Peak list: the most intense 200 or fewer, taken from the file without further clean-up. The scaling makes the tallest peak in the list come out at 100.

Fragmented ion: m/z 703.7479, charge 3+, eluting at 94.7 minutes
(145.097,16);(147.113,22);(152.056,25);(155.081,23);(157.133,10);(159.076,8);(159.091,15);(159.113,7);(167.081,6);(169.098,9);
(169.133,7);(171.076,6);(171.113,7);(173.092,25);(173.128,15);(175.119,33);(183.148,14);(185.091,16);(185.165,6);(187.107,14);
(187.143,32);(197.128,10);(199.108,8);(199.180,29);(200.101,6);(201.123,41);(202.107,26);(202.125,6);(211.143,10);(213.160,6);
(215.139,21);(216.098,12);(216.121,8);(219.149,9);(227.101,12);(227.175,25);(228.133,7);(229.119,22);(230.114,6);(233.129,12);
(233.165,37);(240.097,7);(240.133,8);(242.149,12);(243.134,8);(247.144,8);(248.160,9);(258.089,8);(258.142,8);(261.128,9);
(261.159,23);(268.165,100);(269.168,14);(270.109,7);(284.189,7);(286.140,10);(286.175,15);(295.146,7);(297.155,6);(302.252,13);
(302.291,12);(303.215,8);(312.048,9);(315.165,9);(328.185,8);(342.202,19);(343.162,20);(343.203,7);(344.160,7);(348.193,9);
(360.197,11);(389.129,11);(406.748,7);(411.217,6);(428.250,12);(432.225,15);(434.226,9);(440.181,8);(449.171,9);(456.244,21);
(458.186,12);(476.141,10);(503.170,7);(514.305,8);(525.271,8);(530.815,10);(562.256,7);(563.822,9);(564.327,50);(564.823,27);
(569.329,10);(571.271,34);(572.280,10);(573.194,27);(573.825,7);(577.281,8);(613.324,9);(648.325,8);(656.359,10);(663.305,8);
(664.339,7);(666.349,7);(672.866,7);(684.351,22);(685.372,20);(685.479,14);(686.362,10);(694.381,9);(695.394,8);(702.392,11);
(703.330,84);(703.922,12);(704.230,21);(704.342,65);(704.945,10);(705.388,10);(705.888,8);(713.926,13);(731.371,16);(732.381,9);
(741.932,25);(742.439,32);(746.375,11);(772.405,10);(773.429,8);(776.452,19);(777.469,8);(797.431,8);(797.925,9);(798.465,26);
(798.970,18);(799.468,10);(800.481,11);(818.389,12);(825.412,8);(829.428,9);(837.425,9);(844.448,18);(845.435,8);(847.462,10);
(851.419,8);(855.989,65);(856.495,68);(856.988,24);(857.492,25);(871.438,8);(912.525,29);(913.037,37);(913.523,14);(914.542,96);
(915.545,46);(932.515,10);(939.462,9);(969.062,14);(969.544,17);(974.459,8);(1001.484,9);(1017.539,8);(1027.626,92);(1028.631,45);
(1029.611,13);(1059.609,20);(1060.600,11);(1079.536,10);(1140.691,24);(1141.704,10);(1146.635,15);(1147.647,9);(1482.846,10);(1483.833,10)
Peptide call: ATLIDLGGDLILGGDGLVLRK
Estimated probability: 99%
Also possible: nothing close
Modified residues: none | Mass error: +0.6 ppm | Source protein: Superoxide dismutase (Esi_0598_0011, D7G508) | Protein positions: 219-239 | Taxon: Ectocarpus siliculosus | Precursor neutral mass: 2108.222 Da
Labelled peaks: 268.17 = b3-H2O, 914.54 = y9, 1027.63 = y10, 856.50 = y17²⁺ 13C, 855.99 = y17²⁺, 915.55 = y9 13C, 1028.63 = y10 13C, 742.44 = y15²⁺ 13C, 912.53 = y18²⁺, 798.47 = y16²⁺, 741.93 = y15²⁺, 173.09 = b2, 1140.69 = y11, 155.08 = b2-H2O, 147.11 = y1, 343.16 = int(DLGG), 342.20 = int(LID), 798.97 = y16²⁺ 13C, 969.54 = b10, 145.10 = a2, 286.18 = b3, 969.06 = y19²⁺, 685.48 = y6, 269.17 = b3-H2O 13C, 286.14 = int(DLG), 799.47 = y16²⁺ 13C2, 1482.85 = y15, 1141.70 = y11 13C, 847.46 = y17-NH3²⁺, 303.22 = y2, 343.20 = int(LID) 13C, 228.13 = int(LGG)

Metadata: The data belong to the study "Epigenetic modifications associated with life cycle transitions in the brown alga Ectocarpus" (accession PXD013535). The sample derives from Ectocarpus siliculosus. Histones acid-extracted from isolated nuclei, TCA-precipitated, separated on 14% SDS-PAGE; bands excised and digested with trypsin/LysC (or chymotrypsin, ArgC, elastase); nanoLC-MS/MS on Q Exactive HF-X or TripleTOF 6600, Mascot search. Recorded for this sample: strain: Ec32; material: histones from isolated nuclei; extract: acid-extracted histones, SDS-PAGE gel band, protease digest. Proteins were subjected to digestion with trypsin. MS instrument: Q Exactive HF-X | fragmentation: HCD.